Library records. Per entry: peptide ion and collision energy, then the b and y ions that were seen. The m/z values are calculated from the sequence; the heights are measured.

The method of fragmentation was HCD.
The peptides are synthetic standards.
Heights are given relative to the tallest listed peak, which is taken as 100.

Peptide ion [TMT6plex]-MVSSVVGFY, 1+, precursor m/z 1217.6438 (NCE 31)
329.150	1	y2
361.211	31	b1
460.279	34	b2
547.311	29	b3
634.343	83	b4
733.412	100	b5
832.480	71	b6
889.501	53	b7
1036.570	24	b8

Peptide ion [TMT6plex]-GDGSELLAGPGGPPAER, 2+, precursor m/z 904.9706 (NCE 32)
175.119	64	y1
287.192	14	b1
304.162	6	y2
402.219	68	b2
459.240	14	b3
472.251	6	y4
546.272	22	b4
569.304	38	y5
626.326	18	y6
675.315	100	b5
683.347	6	y7
780.400	30	y8
788.399	92	b6
837.421	54	y9
901.483	72	b7
908.458	52	y10
972.520	54	b8
1021.543	30	y11
1029.541	42	b9
1134.627	34	y12
1183.616	10	b11
1240.637	22	b12
1263.669	10	y13
1350.701	8	y14
1407.723	70	y15
1522.750	10	y16
1634.822	14	b16

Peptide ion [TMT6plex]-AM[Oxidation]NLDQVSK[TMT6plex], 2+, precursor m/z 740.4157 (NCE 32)
301.207	43	b1
376.276	38	y1
448.243	11	b2
463.308	61	y2
562.286	9	b3
562.376	24	y3
675.370	10	b4
690.435	100	y4
790.397	41	b5
805.462	38	y5
918.455	10	b6
1017.524	13	b7
1032.589	21	y7
1104.556	6	b8
1179.624	6	y8

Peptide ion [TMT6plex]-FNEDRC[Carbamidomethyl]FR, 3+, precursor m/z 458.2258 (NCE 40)
175.119	100	y1
319.663	45	y4^2+
322.187	27	y2
377.177	26	y5^2+
377.239	41	b1
441.698	5	y6^2+
446.230	11	b5^2+
482.218	48	y3
491.282	46	b2
498.719	10	y7^2+
526.245	4	b6^2+
620.324	13	b3
638.319	3	y4
735.351	18	b4

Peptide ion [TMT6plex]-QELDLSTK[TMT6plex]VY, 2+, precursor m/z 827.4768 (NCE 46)
358.229	46	b1
487.271	55	b2
600.355	17	b3
638.407	9	y3
715.382	100	b4
739.455	4	y4
826.487	5	y5
828.466	15	b5
915.498	13	b6
939.571	4	y6
1016.546	4	b7
1054.598	2	y7
1167.682	2	y8

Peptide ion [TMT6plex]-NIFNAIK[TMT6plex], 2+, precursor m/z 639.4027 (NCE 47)
344.213	100	b1
376.276	39	y1
457.297	28	b2
489.360	11	y2
560.397	8	y3
604.366	14	b3
674.440	5	y4
718.409	19	b4
789.446	7	b5
821.508	3	y5

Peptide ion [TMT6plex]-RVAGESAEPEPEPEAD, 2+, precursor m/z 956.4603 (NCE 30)
134.045	2	y1
205.082	3	y2
334.124	3	y3
386.271	4	b1
431.177	100	y4
485.340	2	b2
515.280	9	b8^2+
556.377	3	b3
560.220	2	y5
563.806	5	b9^2+
613.398	1	b4
628.328	21	b10^2+
657.273	30	y6
676.854	6	b11^2+
741.375	35	b12^2+
789.902	3	b13^2+
829.473	2	b6
854.423	19	b14^2+
883.368	13	y8
889.942	9	b15^2+
900.510	6	b7
1029.553	34	b8
1126.605	1	b9
1255.648	29	b10
1481.743	16	b12

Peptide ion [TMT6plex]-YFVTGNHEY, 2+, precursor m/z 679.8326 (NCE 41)
182.081	9	y1
393.234	67	b1
410.185	3	y7^2+
448.183	7	y3
524.774	3	b7^2+
540.302	100	b2
639.370	70	b3
720.295	1	y6
740.418	38	b4
797.440	49	b5
911.482	65	b6